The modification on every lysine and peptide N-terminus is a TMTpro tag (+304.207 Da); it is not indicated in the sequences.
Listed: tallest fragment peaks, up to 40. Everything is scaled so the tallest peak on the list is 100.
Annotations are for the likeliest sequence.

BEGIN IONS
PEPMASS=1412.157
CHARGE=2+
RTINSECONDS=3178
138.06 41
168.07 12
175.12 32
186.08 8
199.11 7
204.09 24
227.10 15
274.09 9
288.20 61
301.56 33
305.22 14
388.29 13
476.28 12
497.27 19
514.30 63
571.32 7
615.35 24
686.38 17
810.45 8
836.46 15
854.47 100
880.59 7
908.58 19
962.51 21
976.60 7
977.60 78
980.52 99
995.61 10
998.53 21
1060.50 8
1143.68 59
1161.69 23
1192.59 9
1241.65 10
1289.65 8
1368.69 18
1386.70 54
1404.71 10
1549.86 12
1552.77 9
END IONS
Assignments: none made
Suggested sequence: unassigned
Neutral mass: 2822.299 Da

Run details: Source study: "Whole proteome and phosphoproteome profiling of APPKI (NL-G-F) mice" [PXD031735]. The sample material stems from Mus musculus. The sample: material: brain. The proteins underwent trypsin digestion. Instrument: Q Exactive HF (fragmentation by HCD).